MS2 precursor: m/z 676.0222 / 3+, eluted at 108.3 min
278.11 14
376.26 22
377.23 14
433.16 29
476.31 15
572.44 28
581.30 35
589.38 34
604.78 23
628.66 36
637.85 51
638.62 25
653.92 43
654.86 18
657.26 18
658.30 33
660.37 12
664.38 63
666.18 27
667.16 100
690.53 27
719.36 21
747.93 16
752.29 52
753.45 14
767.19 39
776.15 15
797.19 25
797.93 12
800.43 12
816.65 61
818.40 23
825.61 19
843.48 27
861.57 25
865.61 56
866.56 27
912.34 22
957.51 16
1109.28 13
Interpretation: YNVVYIIDEVQTGVGATGK
Confidence in the match: near certain, 99%
PTMs: none
Theoretical neutral mass: 2025.0419 Da
Cleavages seen: 13 of 18
Observed mass: 2025.045 Da
Residues whose order the peaks leave open: Y1-N2, Y5-I6, D8-V10, G18-K19
Peaks accounted for: 278.11 (b2); 376.26 (y4); 433.16 (y5); 476.31 (b4); 572.44 (y12-H2O²⁺ or y7-NH3); 581.30 (y12²⁺); 589.38 (y7); 604.78 (b10²⁺); 637.85 (y13²⁺); 690.53 (y8); 719.36 (b12²⁺); 747.93 (b13²⁺); 752.29 (b6); 753.45 (b6 isotope); 776.15 (y15²⁺); 818.40 (y9); 825.61 (y16²⁺); 861.57 (b16²⁺); 865.61 (b7); 866.56 (b7 isotope); 912.34 (b17²⁺)

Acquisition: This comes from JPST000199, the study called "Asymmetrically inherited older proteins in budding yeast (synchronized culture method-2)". The sample under study is from Saccharomyces cerevisiae. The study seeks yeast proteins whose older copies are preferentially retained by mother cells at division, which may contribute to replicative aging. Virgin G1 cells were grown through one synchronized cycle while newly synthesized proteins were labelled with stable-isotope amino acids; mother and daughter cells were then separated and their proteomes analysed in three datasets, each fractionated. The sample: run type: fraction series; material: daughter cells; time: one synchronized cell cycle from virgin G1 cells; fraction: 4. The enzyme used for digestion was trypsin. Run on LTQ Orbitrap. The fragment scans are low resolution (about ±0.5 m/z).